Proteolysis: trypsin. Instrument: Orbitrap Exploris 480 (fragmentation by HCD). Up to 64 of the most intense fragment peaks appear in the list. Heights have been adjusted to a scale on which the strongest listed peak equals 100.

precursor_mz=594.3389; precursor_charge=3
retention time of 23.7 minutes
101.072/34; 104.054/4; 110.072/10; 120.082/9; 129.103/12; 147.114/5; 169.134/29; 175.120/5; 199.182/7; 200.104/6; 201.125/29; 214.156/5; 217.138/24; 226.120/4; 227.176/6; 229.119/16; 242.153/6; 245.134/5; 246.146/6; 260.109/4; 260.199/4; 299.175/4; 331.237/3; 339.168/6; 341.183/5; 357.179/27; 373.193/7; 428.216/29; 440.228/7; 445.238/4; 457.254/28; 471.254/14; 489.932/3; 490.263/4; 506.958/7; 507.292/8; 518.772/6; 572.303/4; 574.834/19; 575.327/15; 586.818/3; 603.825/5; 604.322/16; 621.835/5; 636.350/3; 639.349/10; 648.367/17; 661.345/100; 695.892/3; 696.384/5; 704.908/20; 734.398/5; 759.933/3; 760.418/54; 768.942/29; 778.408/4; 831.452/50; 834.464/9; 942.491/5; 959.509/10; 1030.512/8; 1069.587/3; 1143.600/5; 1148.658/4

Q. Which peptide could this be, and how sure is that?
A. LMQIFPQRAVEHAIK
Estimated confidence: 99%

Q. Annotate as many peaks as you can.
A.
y1 +K	147.114
y2 +I	260.199
y3 +A	331.237
y5(2+) +EH	299.175
y10	1148.658
y10(2+)	574.834
y11(2+) +F	648.367
y12(2+) +I	704.908
y13(2+) +Q	768.942
y14(2+) +M	834.464
b2 +LM	245.134
b3 +Q	373.193
y1-H2O	129.103
y13-H2O(2+)	759.933
a2	217.138
Q immonium	101.072
M immonium	104.054
H immonium	110.072
F immonium	120.082
Probably co-isolated: DLQAVGFPNAR [z=2] - y1 175.120, b2 229.119, b3 357.179, b4 428.216, y4 457.254, y5 604.322, y6 661.345, y7 760.418, y8 831.452, y9 959.509